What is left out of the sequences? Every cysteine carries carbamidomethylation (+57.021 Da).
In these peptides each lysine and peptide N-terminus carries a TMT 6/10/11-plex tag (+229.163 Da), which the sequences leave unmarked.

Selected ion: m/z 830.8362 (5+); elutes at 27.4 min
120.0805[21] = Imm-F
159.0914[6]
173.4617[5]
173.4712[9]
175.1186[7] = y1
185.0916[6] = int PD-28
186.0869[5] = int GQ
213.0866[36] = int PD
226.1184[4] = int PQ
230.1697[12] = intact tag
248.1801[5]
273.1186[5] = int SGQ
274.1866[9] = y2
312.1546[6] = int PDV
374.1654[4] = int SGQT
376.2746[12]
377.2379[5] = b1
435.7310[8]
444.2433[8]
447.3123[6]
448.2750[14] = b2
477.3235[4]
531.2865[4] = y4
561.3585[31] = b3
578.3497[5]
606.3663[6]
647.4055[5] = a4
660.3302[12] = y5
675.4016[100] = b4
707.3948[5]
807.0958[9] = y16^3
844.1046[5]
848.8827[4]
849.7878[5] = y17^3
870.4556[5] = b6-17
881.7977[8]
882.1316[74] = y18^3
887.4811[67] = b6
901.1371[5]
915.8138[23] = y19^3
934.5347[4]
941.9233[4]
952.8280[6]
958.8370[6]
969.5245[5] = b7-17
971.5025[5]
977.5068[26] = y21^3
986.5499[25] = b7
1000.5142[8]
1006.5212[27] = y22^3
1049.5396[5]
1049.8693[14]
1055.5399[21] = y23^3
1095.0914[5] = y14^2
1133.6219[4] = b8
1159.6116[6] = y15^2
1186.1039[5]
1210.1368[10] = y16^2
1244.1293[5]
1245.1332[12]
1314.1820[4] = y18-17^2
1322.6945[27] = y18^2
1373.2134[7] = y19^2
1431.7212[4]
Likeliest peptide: FALNPDVFSGQTPQTEEEKEQLAKDEQEVR (99%)
PTMs: only the fixed ones
Calculated monoisotopic mass: 4149.1475 Da
Mass error: -0.7 ppm
Bond coverage: 18 of 29
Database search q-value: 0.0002
From protein: Clustered mitochondria protein homolog (CLU1, G0S6Y4)
Position in protein: 663-692

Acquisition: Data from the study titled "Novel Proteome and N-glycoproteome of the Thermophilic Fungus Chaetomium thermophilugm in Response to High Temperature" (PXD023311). The sample under study is from Thermochaetoides thermophila. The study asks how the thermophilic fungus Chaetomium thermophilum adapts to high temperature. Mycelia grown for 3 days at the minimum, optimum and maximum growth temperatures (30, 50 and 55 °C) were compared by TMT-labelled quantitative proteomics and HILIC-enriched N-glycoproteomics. The sample: strain: CGMCC 3.17990; material: mycelium; medium: CCM medium; time: 3 days growth; temperature: 30, 50 and 55 °C mixed in one TMT set; fraction: 9. Cleaved with trypsin. Fragmentation was carried out by HCD, with Q Exactive Plus as the instrument.